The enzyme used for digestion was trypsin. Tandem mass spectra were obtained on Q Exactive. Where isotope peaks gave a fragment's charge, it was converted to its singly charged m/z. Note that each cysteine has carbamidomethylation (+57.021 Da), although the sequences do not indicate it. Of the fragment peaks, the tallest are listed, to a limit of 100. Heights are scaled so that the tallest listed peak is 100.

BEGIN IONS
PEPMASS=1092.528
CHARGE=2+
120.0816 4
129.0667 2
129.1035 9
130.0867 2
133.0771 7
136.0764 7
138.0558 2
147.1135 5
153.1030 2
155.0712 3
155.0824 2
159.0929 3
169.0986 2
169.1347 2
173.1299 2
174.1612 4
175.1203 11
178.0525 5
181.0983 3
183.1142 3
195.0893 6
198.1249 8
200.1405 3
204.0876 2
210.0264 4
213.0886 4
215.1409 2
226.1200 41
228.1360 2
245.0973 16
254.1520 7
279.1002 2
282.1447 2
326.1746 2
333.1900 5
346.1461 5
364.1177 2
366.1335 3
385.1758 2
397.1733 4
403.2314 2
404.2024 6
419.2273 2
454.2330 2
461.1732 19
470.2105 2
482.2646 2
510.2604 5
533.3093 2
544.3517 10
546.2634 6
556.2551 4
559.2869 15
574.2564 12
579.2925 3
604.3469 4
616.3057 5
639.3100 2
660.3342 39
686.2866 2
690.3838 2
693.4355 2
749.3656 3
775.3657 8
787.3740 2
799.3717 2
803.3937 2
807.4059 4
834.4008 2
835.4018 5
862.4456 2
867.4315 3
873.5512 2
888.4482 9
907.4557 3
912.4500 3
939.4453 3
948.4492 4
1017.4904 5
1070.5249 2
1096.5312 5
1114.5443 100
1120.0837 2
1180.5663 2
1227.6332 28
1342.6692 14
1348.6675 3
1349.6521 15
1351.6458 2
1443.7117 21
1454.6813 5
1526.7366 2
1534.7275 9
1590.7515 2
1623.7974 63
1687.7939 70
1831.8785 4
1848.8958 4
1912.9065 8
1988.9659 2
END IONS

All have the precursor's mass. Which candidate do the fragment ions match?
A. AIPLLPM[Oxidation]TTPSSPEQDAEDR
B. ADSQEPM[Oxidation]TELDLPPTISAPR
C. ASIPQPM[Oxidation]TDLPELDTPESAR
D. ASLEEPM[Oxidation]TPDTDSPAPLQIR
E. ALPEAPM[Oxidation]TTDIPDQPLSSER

C, that is, ASIPQPM[Oxidation]TDLPELDTPESAR. Matching b and y ions: 1 for A, 2 for B, 14 for C, 2 for D and 2 for E.

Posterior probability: 98%
Fragment matches:
mz,ion
1114.5443,y10
1687.7939,y15
1623.7974,y15-CH4SO
226.1200,int(PQ)
660.3342,y6
1227.6332,y11
1443.7117,y13
461.1732,int(PM[Oxidation]TD)
245.0973,int(PM[Oxidation])
559.2869,y5
574.2564,int(PM[Oxidation]TDL)
175.1203,y1
888.4482,y8
775.3657,y7
1912.9065,y17
198.1249,int(PQ-CO)
254.1520,b3-H2O
346.1461,int(PM[Oxidation]T)
1017.4904,y9
835.4018,y15-H2O++
1096.5312,y10-H2O
333.1900,y3
948.4492,y17-NH3++
470.2105,int(PQPM[Oxidation])
385.1758,int(PESA)
326.1746,int(DLP)
1526.7366,y14-CH4SO
364.1177,int(M[Oxidation]TD)
1590.7515,y14
686.2866,int(PQPM[Oxidation]TD)
1070.5249,b10